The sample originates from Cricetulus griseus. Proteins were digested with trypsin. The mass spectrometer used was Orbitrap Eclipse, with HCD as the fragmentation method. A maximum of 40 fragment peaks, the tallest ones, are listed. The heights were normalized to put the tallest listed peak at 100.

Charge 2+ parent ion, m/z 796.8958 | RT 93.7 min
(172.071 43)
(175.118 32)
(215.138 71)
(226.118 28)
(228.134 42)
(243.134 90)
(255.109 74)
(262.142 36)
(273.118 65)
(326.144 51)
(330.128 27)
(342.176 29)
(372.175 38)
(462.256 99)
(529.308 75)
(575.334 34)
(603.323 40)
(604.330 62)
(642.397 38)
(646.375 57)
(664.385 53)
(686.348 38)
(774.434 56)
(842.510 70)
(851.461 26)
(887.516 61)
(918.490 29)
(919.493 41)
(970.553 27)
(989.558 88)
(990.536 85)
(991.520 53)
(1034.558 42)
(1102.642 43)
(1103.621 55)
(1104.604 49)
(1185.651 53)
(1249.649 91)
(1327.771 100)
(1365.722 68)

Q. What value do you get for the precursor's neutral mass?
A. 1591.777 Da; that is (m/z − 1.00728) times 2.

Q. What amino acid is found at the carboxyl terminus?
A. K, that is, lysine.

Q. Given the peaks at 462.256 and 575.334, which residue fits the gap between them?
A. The peaks are 113.078 apart, matching leucine or isoleucine (L/I) with residue mass 113.084.

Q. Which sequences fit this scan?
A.
#1 GNTASQM[Oxidation]IQALSLDK | near certain

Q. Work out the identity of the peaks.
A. 172.071 b2+, 255.109 b3-H2O+, 262.142 y2+, 273.118 b3+, 326.144 b4-H2O+, 462.256 y4+, 575.334 y5+, 646.375 y6+, 774.434 y7+, 887.516 y8+, 970.553 y9-CH4SO+, 1034.558 y9+, 1185.651 y11-CH4SO+, 1249.649 y11+
Looks chimeric with: IEEAMDGSETPQLFTVLPEKR (3+, m/z 797.40): 175.118 y1+, 243.134 b2+, 372.175 b3+, 529.308 y4+, 642.397 y5+, 842.510 y7+, 1327.771 y11+